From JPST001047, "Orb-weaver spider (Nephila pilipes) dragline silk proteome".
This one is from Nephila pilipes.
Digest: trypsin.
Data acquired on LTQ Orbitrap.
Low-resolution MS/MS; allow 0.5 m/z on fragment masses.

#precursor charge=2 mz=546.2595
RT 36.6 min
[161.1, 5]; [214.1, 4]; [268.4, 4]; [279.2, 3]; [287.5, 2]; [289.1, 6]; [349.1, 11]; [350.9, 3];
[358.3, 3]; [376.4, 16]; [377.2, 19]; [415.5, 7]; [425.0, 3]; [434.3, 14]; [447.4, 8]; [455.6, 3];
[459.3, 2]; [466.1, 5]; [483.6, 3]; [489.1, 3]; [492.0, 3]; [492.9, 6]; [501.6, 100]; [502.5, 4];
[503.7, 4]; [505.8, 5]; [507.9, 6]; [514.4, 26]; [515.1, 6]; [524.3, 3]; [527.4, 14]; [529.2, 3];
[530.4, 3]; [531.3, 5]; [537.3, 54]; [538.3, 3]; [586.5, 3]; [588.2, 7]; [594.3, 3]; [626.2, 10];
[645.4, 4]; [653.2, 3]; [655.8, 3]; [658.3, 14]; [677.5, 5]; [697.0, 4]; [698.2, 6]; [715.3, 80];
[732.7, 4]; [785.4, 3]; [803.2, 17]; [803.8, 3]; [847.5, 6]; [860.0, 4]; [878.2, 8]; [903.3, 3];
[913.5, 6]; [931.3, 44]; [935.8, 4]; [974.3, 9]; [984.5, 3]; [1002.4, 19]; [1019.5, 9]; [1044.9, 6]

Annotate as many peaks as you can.
| m/z | ion |
|---|---|
| 161.1 | y2+ +AA |
| 289.1 | y4+ +GA |
| 376.4 | y5+ +S |
| 658.3 | y9+ |
| 715.3 | y10+ +G |
| 878.2 | y11+ +Y |
| 377.2 | b4+ |
| 434.3 | b5+ +G |
| 531.3 | b6+ +P |
| 588.2 | b7+ +G |
| 645.4 | b8+ +G |
| 803.2 | b10+ +AS |
| 931.3 | b12+ +GA |
| 1002.4 | b13+ +A |
| 785.4 | b10-H2O+ |
| 913.5 | b12-H2O+ |
| 984.5 | b13-H2O+ |
| 349.1 | a4+ |
| 537.3 | precursor-H2O++ |

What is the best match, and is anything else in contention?
GVGYGPGGASGAAA (very high, 99%)

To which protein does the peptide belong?
Major ampullate spidroin 3B variant 1 (MaSp3B1, A0A8X6QY90), residues 346 to 359.

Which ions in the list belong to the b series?
b4, b5, b6, b7, b8, b10, b12 and b13.

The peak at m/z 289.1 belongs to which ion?
The peak at m/z 289.1 comes from y4+, that is, the last 4 residues (GAAA), charge 1+.